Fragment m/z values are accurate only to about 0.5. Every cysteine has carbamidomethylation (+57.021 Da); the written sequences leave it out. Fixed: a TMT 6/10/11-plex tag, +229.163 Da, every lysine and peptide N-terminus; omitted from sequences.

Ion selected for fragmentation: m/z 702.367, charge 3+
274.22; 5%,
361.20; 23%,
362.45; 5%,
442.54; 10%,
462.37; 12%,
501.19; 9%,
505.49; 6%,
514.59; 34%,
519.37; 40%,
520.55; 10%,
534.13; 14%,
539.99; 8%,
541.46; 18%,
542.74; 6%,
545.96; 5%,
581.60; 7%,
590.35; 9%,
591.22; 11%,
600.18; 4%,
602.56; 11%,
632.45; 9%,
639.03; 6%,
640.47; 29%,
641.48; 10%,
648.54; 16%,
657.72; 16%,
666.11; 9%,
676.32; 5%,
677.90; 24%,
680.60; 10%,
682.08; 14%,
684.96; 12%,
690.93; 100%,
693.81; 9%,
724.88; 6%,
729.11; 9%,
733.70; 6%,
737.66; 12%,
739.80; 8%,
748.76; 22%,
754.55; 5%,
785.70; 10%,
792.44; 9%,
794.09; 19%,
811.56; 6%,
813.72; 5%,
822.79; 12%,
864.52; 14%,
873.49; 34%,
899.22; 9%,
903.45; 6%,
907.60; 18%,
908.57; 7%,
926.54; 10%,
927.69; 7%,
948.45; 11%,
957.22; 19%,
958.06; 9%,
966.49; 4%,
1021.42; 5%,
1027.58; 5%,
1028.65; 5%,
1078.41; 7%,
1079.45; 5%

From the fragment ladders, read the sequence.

Charge 3+ and m/z 702.367 put the neutral mass of the precursor at 2104.079 Da.

y series (read from the C-terminus; start 19.018, water plus a proton):
y2 274.22: +255.20 = a gap (could be R + V, in either order)
y3 361.20: +86.98 = S
y4 462.37: +101.17 = T
y5 519.37: +57.00 = G
y6 632.45: +113.08 = L/I
y7 792.44: +159.99 = C(+57.02)
y8 907.60: +115.16 = D
y9 1021.42: +113.82 = N
y10 1078.41: +56.99 = G
Interval from the last y ion to the full peptide (MH+): 1026.68 = residues left unassigned

b series (read from the N-terminus; start 1.007, a proton):
b2 442.54: +441.53 = a gap (could be D + P, or L/I + V, after taking off the terminal +229.16, in either order)
b3 541.46: +98.92 = V
b4 640.47: +99.01 = V
b? 754.55: +114.08 = possibly N, or G + G
b? 811.56: +57.01 = G
b? 926.54: +114.98 = D
b? 1027.58: +101.04 = T

The steps fix [441.53 Da]VV[114.08 Da]GDTGNDCLGTS[255.20 Da], where a mass stands for residues that they leave open. Any L could be I.

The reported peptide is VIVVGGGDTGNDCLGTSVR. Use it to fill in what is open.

441.53 Da is [TMT6plex]-VI, whose residues add up to 441.315.
114.08 Da is GG, whose residues add up to 114.043.
255.20 Da is VR, whose residues add up to 255.170.
Calculated mass 2104.079 Da; observed 2104.079 Da.

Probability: 0.99
Peaks accounted for: 274.22 = y_2+, 361.20 = y_3+, 442.54 = b_2+, 462.37 = y_4+, 505.49 = b_9-H2O++, 514.59 = b_9++, 519.37 = y_5+, 520.55 = y_5+ M+1, 539.99 = y_10++, 541.46 = b_3+, 590.35 = y_11++, 600.18 = b_11++, 632.45 = y_6+, 639.03 = y_12-H2O++, 640.47 = b_4+, 641.48 = b_4+ M+1, 657.72 = b_12++, 676.32 = y_13++, 733.70 = y_15++, 737.66 = b_13++, 754.55 = b_6+, 792.44 = y_7+, 794.09 = b_14++, 811.56 = b_7+, 813.72 = b_15-H2O++, 822.79 = b_15++, 907.60 = y_8+, 926.54 = b_8+, 927.69 = b_8+ M+1, 957.22 = b_18-H2O++, 1021.42 = y_9+, 1027.58 = b_9+, 1078.41 = y_10+, 1079.45 = y_10+ M+1